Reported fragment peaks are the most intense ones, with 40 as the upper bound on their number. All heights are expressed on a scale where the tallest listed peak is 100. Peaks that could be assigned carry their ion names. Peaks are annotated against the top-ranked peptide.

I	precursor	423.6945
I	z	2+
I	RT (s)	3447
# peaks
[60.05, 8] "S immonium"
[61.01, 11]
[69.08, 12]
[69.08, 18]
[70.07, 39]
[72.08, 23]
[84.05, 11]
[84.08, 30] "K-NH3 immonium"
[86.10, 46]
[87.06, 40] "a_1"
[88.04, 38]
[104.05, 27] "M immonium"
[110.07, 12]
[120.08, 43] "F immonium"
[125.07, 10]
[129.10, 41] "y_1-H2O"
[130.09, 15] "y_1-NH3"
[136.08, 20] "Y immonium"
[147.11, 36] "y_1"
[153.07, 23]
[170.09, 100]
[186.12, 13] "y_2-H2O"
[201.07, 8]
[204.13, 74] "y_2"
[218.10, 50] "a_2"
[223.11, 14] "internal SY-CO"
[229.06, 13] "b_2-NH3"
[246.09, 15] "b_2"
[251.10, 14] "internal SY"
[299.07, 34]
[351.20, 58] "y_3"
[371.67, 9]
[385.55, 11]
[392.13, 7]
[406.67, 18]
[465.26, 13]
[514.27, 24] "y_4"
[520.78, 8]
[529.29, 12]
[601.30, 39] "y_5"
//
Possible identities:
1) NMSYFGK (prob. 99%)
PTMs: none
Calculated monoisotopic mass: 845.3742 Da
Precursor mass error: +0.3 ppm
Bonds covered: 5 of 6
Protein's organism: Mus musculus

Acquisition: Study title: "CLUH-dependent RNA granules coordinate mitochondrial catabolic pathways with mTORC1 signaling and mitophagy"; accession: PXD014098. Sample origin: Mus musculus. Sample details: material: primary hepatocytes; genotype: liver-specific Cluh knockout. Proteins were digested with trypsin. Fragmentation by HCD; spectra measured on Q Exactive.